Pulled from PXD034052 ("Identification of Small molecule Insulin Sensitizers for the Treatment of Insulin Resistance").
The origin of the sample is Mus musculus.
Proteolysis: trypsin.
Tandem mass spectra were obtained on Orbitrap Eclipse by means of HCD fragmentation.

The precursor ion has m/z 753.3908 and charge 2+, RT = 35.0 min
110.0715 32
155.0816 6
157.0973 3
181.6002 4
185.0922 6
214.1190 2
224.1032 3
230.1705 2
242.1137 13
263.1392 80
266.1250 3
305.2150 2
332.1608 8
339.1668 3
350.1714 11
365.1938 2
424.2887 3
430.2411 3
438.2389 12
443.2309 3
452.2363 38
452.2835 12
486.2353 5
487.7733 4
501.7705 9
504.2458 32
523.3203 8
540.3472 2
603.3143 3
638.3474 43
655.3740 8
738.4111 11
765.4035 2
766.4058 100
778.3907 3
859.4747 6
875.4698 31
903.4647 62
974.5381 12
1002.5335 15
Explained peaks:
263.1392,y2
350.1714,y3
504.2458,y5
603.3143,y6
452.2835,b1
523.3203,b2
638.3474,b3
766.4058,b4
903.4647,b5
452.2363,b5^2+
1002.5335,b6
501.7705,b6^2+
332.1608,y3-H2O
486.2353,y5-H2O
443.2309,b5-H2O^2+
424.2887,a1
738.4111,a4
875.4698,a5
974.5381,a6
155.0816,internal-PG
157.0973,internal-SP-CO
185.0922,internal-SP
224.1032,internal-PGS-H2O
242.1137,internal-PGS
266.1250,internal-QH
339.1668,internal-PGSP
365.1938,internal-QHV
110.0715,imm H
305.2150,intact tag
Peptide candidates: {"(+304.21)-FADQHVPGSPF": "very strong, 99%"}
Modified residues: a TMTpro tag on the N-terminus | Calculated monoisotopic mass: 1504.7635 Da | Precursor mass error: +2.3 ppm | Intensity explained: 92% | Bonds covered: 8 of 10 | Precursor neutral mass: 1504.767 Da | Order not shown by the fragments: P7-G8, P10-F11